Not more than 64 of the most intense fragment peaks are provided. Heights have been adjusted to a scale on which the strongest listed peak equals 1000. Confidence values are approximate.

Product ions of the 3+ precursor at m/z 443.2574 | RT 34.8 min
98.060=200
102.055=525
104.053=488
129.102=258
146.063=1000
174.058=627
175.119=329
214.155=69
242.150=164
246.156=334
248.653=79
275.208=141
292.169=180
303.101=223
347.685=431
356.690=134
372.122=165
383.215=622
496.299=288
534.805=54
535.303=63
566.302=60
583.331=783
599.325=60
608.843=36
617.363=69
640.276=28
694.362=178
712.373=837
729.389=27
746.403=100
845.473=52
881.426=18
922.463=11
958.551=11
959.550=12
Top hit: LQQLVENIDKK (prob. 0.90)
Molecular formula: C58H102N16O19; Monoisotopic mass: 1326.7507 Da; Error: -0.3 ppm; Share of listed intensity explained: 18%; Cleavages seen: 6 of 10; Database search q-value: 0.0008
Explained peaks: 102.055 = imm(E) | 129.102 = y1-H2O | 214.155 = a2 | 242.150 = b2 | 275.208 = y2 | 534.805 = y9-H2O++ | 535.303 = y9-NH3++ | 599.325 = y10-NH3++ | 617.363 = y5 | 746.403 = y6 | 845.473 = y7 | 958.551 = y8 | 959.550 = y8 13C

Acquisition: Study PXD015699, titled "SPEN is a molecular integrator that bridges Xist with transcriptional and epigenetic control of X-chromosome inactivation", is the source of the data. The sample material stems from Mus musculus. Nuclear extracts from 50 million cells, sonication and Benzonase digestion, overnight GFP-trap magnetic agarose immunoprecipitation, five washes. The sample: material: nuclear extract; extract: GFP-trap immunoprecipitate. The peptides come from proteins digested with trypsin. Run on Q Exactive HF-X, fragmented with HCD.